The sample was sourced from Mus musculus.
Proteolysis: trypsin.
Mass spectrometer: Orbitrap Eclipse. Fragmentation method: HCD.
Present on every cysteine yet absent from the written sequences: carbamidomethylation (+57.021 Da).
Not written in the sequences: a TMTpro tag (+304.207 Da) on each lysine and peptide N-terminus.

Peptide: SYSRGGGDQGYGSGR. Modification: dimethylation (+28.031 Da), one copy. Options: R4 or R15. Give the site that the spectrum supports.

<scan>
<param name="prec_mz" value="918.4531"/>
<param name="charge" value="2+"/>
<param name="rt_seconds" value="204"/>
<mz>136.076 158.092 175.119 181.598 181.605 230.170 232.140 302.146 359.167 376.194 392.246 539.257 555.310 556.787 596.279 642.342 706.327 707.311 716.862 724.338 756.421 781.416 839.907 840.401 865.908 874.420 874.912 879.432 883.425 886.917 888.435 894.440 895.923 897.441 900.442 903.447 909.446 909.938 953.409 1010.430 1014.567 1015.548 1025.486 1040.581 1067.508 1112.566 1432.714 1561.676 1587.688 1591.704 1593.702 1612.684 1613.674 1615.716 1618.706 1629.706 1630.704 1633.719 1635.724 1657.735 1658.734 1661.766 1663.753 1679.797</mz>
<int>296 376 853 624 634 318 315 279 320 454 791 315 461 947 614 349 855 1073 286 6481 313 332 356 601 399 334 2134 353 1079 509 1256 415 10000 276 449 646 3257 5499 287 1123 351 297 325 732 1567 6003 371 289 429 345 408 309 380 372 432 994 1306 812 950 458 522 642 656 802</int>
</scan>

The site turns out to be R4: SYSR[Dimethyl]GGGDQGYGSGR. There is a fit between y7 at 724.338, y11 at 1010.430 and b8 at 1112.566 and R4, and none between y7 at 724.338, y11 at 1010.430 and b8 at 1112.566 and R15.

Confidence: 0.90
Labelled peaks:
- 136.08: immonium Y
- 158.09: y1-NH3
- 175.12: y1
- 232.14: y2
- 302.15: y3-NH3
- 359.17: y4-NH3
- 376.19: y4
- 392.25: b1
- 539.26: y5
- 555.31: b2
- 556.79: b8²⁺
- 596.28: y6
- 642.34: b3
- 706.33: y7-H2O
- 707.31: y7-NH3
- 724.34: y7
- 909.45: parent-H2O²⁺
- 909.94: parent-NH3²⁺
- 953.41: y10
- 1010.43: y11
- 1112.57: b8